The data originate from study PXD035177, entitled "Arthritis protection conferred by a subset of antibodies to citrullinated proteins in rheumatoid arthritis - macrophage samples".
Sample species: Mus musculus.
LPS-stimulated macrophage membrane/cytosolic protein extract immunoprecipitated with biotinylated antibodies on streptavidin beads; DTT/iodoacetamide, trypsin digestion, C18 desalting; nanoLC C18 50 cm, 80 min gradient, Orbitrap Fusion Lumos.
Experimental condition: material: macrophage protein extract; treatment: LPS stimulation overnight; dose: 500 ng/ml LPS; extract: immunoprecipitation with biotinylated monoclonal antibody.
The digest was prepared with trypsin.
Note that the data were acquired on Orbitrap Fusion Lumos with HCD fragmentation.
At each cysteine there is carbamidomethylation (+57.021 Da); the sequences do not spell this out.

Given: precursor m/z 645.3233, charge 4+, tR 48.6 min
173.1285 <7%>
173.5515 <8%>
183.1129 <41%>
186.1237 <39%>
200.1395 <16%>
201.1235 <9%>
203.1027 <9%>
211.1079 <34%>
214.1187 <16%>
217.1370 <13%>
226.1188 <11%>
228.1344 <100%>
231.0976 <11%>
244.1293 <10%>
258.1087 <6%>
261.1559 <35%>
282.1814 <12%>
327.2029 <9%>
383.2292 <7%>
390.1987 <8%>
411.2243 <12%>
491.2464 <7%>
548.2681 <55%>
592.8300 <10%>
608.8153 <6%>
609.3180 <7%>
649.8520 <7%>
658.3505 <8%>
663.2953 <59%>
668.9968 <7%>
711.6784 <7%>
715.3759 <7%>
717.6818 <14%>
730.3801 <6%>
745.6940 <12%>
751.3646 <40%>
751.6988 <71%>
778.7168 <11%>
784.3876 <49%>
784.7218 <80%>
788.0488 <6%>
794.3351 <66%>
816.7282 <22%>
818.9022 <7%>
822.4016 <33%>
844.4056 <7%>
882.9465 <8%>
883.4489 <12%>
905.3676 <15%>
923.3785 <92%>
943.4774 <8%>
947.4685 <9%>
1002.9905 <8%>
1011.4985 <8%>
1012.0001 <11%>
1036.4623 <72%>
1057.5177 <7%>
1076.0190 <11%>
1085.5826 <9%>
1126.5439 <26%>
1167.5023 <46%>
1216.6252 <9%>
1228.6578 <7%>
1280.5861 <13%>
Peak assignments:
mz,ion
261.1559,y2 +NK
390.1987,y3 +E
491.2464,y4 +T
548.2681,y5 +G
663.2953,y6 +D
794.3351,y7 +M
923.3785,y8 +E
1036.4623,y9 +I
214.1187,b2 +VN
244.1293,y2-NH3
905.3676,y8-H2O
186.1237,a2
Interpretation: VNVVEQEKIDKLM[+15.9949]IEMDGTENK, probability 90%
Molecular formula: C108H184N28O40S2
Matched intensity: 34%
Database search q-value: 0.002
Neutral mass: 2577.264 Da
Stretches of unproven order: V1-N2, V3-M13, N21-K22